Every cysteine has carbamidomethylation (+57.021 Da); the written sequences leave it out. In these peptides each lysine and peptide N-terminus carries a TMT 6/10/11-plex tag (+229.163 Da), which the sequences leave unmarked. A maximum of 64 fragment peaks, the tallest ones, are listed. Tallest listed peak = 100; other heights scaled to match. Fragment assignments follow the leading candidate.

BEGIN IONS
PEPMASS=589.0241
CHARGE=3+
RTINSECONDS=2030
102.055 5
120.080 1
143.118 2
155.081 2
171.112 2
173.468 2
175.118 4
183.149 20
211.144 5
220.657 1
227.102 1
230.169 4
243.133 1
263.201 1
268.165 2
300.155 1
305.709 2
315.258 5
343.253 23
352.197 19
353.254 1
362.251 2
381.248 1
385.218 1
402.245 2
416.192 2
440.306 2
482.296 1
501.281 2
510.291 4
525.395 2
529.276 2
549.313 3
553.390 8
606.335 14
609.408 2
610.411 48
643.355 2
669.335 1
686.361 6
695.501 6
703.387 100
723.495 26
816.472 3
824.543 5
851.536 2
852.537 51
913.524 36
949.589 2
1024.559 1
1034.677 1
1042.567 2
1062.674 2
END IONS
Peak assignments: 175.118 y1+, 402.245 y3+, 549.313 y4+, 606.335 y5+, 703.387 y6+, 352.197 y6++, 816.472 y7+, 913.524 y8+, 1042.567 y9+, 343.253 b1+, 440.306 b2+, 553.390 b3+, 610.411 b4+, 723.495 b5+, 852.537 b6+, 949.589 b7+, 1062.674 b8+, 385.218 y3-NH3+, 686.361 y6-NH3+, 1024.559 y9-H2O+, 315.258 a1+, 525.395 a3+, 695.501 a5+, 824.543 a6+, 1034.677 a8+, 143.118 int IG-CO, 155.081 int PG, 171.112 int IG, 183.149 int PI-CO, 211.144 int PI, 227.102 int EP, 243.133 int LE, 268.165 int PIG, 300.155 int GLE, 381.248 int PIGL, 416.192 int PGFN, 510.291 int PIGLE, 529.276 int PGFNL, 102.055 imm E, 120.080 imm F, 230.169 tag ion
Shortlist: {"IPIGLEPIPGFNLR": 0.99}
Molecular formula: C81[13C]4H138N19[15N]O20
Precursor error: +0.2 ppm
Intensity explained: 96%
Cleavages seen: 12 of 13
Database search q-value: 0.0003
Protein: K Homology domain-containing protein (CTHT_0008720, G0S047)
Stretches of unproven order: N12-L13

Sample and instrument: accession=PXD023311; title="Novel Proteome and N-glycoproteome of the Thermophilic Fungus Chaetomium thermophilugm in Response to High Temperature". Sample: Thermochaetoides thermophila. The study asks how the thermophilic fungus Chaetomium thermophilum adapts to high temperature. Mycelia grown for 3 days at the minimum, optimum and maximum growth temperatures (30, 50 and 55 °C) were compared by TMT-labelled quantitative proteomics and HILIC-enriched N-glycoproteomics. Experimental condition: strain: CGMCC 3.17990; material: mycelium; medium: CCM medium; time: 3 days growth; temperature: 30, 50 and 55 °C mixed in one TMT set; fraction: 11. The digesting enzyme was trypsin. These are HCD spectra acquired on Q Exactive Plus.